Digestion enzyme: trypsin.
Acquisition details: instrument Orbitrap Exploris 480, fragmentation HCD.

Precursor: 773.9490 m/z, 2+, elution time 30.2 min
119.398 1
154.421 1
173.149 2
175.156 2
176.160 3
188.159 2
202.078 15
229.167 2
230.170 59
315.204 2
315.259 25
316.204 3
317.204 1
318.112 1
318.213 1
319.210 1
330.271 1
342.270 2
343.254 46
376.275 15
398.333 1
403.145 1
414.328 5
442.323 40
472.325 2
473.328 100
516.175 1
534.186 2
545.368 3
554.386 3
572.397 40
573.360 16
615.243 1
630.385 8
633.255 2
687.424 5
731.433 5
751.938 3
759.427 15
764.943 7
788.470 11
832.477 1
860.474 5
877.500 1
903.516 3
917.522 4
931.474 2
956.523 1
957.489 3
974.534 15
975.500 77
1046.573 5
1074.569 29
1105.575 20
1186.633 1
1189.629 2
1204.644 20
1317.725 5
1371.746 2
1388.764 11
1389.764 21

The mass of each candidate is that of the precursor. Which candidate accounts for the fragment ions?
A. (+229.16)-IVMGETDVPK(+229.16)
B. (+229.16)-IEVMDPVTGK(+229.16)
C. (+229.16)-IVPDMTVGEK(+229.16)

A: (+229.16)-IVMGETDVPK(+229.16). Matched b and y ions stand at 17 for A, 3 for B and 5 for C.

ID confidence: 0.99
Peak labels: 473.33 y2, 975.50 b7, 230.17 intact tag, 343.25 b1, 572.40 y3, 442.32 b2, 1074.57 b8, 315.26 a1, 1204.64 y9, 1105.58 y8, 573.36 b3, 974.53 y7, 759.43 b5, 376.28 y1, 788.47 y5, 630.39 b4, 764.94 p-H2O(2+), 687.42 y4, 731.43 a5, 860.47 b6, 414.33 a2, 1046.57 a8, 917.52 y6, 545.37 a3, 554.39 y3-H2O, 957.49 b7-H2O, 403.15 internal-GETD, 832.48 a6, 956.52 y7-H2O, 1186.63 y9-H2O, 318.11 internal-MGE